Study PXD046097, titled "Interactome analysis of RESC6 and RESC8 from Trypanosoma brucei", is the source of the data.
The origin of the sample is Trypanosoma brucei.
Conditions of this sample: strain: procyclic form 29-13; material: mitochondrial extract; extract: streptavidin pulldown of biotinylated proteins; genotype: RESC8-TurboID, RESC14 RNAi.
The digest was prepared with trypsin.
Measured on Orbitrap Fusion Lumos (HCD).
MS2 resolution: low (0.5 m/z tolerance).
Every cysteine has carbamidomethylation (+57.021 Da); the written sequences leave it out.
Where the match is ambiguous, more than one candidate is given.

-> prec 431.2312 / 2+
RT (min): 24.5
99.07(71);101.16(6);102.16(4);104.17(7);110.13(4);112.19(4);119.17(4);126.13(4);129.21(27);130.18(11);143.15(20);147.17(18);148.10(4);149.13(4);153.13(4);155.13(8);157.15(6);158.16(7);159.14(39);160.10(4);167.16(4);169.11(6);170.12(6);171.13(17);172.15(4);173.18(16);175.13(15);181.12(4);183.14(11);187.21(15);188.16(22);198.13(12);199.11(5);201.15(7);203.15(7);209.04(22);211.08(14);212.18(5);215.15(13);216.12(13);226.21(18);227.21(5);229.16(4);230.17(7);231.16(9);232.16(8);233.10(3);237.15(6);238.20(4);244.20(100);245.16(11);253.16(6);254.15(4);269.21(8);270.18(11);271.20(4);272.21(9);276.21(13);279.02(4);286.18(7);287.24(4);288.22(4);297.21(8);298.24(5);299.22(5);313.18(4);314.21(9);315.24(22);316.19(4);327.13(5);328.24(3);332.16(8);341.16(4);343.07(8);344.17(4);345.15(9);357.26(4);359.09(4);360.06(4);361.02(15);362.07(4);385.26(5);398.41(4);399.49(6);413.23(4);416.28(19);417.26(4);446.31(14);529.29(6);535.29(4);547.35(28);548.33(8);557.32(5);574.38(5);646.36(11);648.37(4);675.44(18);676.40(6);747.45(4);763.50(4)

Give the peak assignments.
147.17 (y1 +K), 244.20 (y2 +P), 416.28 (y4 +TA), 646.36 (y6 +VM), 747.45 (y7 +T), 216.12 (b2 +NT), 446.31 (b4 +VM), 129.21 (y1-H2O), 226.21 (y2-H2O), 198.13 (b2-H2O), 188.16 (a2), 315.24 (b3 or y3), 547.35 (y5 or b5), 104.17 (imm. M), 417.26 (y4 13C)

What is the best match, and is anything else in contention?
1. NTVMTAPK (secure, 99%)

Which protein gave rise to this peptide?
Mitochondrial carrier protein, putative (Tb10.389.0690, Q388W2), residues 41 to 48.

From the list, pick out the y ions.
y1, y2, y4, y6 and y7.

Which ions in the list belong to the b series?
b2 and b4.